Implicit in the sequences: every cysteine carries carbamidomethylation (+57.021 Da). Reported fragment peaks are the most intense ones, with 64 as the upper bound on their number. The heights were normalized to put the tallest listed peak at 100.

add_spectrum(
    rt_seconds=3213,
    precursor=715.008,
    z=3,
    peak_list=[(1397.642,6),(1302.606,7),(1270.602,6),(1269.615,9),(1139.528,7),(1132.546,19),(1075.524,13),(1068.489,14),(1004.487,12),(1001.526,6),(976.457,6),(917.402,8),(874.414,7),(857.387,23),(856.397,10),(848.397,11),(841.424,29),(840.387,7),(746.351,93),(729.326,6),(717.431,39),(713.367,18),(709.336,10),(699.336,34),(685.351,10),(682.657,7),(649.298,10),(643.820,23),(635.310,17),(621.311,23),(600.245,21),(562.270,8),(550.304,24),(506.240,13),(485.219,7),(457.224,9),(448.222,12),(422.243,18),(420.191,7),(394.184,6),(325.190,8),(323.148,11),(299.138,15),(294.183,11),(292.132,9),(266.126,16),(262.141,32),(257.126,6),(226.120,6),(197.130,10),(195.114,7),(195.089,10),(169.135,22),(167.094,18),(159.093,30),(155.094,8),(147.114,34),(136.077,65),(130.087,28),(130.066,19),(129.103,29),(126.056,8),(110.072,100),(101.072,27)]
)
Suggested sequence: PPVQQYQYAGHQPSNWDK, 99%
Calculated mass: 2141.9919 Da | Backbone bonds with an ion: 17 of 17 | Observed mass: 2142.002 Da | Stretches of unproven order: none
Annotation: 101.072 imm(Q) | 110.072 imm(H) | 129.103 y1-H2O | 130.087 y1-NH3 | 136.077 imm(Y) | 147.114 y1 | 159.093 imm(W) | 167.094 int(GH-CO) | 169.135 int(PV-CO) | 195.089 int(GH) | 195.114 b2 | 197.130 int(PV) | 226.120 int(QP) | 257.126 int(QQ) | 262.141 y2 | 266.126 int(HQ) | 292.132 int(QY) | 294.183 b3 | 299.138 int(PSN) | 323.148 int(GHQ) | 325.190 int(PVQ) | 394.184 int(AGHQ) | 420.191 int(QQY) | 422.243 b4 | 448.222 y3 | 485.219 int(PSNW) | 506.240 y8^2 | 550.304 b5 | 562.270 y4 | 600.245 int(PSNWD) | 635.310 b11^2 | 649.298 y5 | 682.657 y17^3 | 699.336 b12^2 | 709.336 precursor-NH3^3 | 713.367 b6 | 729.326 y6-NH3 | 746.351 y6 | 841.424 b7 | 848.397 b15^2 | 856.397 y7-H2O | 857.387 y7-NH3 | 874.414 y7 | 1004.487 b8 | 1068.489 y9 | 1075.524 b9 | 1132.546 b10 | 1139.528 y10 | 1269.615 b11 | 1302.606 y11

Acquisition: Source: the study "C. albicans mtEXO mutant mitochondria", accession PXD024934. The sample originates from Candida albicans. Experimental condition: material: isolated mitochondria; extract: FASP trypsin digest. The enzyme used for digestion was trypsin. Acquisition details: instrument LTQ Orbitrap Elite, fragmentation HCD.